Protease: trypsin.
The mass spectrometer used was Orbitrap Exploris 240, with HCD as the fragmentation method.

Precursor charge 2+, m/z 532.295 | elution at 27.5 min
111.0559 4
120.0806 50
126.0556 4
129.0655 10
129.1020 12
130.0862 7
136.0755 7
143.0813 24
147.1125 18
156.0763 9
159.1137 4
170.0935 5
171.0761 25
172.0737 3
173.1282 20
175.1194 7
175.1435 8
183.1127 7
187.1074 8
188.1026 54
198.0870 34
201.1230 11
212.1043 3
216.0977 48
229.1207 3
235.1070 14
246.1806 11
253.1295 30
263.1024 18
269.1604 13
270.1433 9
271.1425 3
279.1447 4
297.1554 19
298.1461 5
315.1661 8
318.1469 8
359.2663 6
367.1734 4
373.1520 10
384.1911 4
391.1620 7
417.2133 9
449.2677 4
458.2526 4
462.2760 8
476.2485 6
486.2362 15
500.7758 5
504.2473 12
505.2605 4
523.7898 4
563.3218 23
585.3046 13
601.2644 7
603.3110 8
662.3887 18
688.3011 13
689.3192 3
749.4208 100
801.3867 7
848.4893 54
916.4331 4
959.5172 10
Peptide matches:
1. NTVSVTCLVK - firm
Modifications: none | Chemical formula: C45H82N12O15S | Calculated monoisotopic mass: 1062.5743 Da | Matched intensity: 58% | Backbone bonds with an ion: 8 of 9 | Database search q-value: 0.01 | Precursor neutral mass: 1062.575 Da | Order taken from the database: N1-T2
Assignments: 129.1020: y(1)-H2O, 130.0862: y(1)-NH3, 147.1125: y(1), 159.1137: internal VS-CO, 173.1282: internal TV-CO, 183.1127: internal TV-H2O, 187.1074: internal VS, 188.1026: a(2), 198.0870: b(2)-H2O, 201.1230: internal TV, 216.0977: b(2), 246.1806: y(2), 297.1554: b(3)-H2O, 315.1661: b(3), 318.1469: internal TCL, 359.2663: y(3), 384.1911: b(4)-H2O, 391.1620: internal SVTC, 417.2133: internal VTCL, 462.2760: y(4), 563.3218: y(5), 662.3887: y(6), 688.3011: b(7)-NH3, 749.4208: y(7), 801.3867: b(8)-NH3, 848.4893: y(8)